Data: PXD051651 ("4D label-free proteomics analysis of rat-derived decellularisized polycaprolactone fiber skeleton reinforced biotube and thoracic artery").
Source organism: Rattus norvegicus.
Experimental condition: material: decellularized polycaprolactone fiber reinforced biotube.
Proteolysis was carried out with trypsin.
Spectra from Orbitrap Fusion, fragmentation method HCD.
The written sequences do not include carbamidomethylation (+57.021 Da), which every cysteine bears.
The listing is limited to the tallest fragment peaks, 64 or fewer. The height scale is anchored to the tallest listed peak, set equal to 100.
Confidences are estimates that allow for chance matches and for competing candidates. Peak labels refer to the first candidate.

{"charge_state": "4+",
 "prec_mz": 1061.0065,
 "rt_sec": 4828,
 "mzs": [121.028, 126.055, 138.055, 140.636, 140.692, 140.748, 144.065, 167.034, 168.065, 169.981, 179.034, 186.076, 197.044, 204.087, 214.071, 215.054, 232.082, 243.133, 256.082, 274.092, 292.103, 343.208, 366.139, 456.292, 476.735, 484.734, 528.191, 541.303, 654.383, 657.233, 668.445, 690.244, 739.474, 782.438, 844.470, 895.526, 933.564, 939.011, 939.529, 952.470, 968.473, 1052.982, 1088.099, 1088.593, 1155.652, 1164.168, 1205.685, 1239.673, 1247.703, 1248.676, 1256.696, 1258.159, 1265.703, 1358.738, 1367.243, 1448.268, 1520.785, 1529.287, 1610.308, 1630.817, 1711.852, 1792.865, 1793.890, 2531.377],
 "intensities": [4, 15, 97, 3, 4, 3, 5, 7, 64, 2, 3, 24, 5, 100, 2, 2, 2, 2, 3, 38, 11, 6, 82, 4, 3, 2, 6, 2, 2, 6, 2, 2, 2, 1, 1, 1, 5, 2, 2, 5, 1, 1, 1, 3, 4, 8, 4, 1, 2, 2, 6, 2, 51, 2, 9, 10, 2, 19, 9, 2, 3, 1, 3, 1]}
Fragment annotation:
y3+ +PAR	343.21
y4+ +L	456.29
y6+ +LV	668.45
y7+ +A	739.47
y9+ +GH	933.56
b2+ +EL	243.13
b5+ +INA	541.30
b6+ +L	654.38
b7+ +Q	782.44
b8+ +I	895.53
ox HexNAc fragment	138.06
ox HexNAc fragment	144.07
ox HexNAc-2H2O	168.07
ox HexNAc-H2O	186.08
ox HexNAc	204.09
ox NeuAc-H2O	274.09
ox NeuAc	292.10
ox HexHexNAc	366.14
ox Hex2HexNAc	528.19
ox HexHexNAcNeuAc	657.23
Y0++	1164.17
Y1++	1265.70
Y2++	1367.24
Y3++	1448.27
Y4++	1529.29
Y5++	1610.31
Assignment: ELINALQIN[+1913.6770]NTAVGHALVLPAR (0.90)
Theoretical neutral mass: 4239.9891 Da | Explained intensity: 83% | Backbone bonds with an ion: 10 of 21 | Observed mass: 4239.997 Da | Order not fixed by the main ion series: E1-L2, I3-A5, N9-V13, G14-H15, L17-V18, P20-R22